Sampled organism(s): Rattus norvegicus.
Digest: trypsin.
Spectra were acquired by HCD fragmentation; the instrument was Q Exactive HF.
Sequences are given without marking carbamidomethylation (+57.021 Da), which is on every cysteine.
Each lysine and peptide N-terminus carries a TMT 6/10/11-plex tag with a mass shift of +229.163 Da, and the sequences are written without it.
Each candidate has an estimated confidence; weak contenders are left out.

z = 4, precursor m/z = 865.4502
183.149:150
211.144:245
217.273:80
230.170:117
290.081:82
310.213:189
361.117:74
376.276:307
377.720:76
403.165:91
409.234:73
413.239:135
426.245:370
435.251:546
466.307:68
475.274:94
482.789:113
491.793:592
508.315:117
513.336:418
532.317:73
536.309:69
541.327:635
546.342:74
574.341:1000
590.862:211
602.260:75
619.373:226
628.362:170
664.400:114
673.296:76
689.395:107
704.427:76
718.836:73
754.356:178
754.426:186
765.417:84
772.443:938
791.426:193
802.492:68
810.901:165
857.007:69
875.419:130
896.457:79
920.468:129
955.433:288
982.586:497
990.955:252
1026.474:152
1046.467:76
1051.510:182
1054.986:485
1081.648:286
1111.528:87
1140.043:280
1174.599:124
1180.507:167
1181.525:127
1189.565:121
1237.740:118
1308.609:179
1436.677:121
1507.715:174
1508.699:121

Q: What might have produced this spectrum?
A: SGTVPTPLVVGLGAACELAQQEMEYDHK - firm, 99%

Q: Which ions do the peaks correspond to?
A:
ion	m/z
int(PL-28)	183.149
int(PL)	211.144
intact tag	230.170
int(CE)	290.081
int(PLV)	310.213
int(ACE)	361.117
y1	376.276
int(CEL)	403.165
int(PLVVG)	466.307
b3	475.274
int(PTPLV)	508.315
y2	513.336
a4	546.342
b4	574.341
y3	628.362
y9^2+	718.836
y10^2+	754.356
b6-18	754.426
b6	772.443
y4	791.426
y11^2+	810.901
y12^2+	875.419
y22^3+	896.457
y5	920.468
y13^2+	955.433
b8	982.586
y14^2+	990.955
y15^2+	1026.474
y16-17^2+	1046.467
y6	1051.510
y16^2+	1054.986
b9	1081.648
y17^2+	1111.528
y18^2+	1140.043
y19^2+	1189.565
b11	1237.740
y8	1308.609
y9	1436.677
y10	1507.715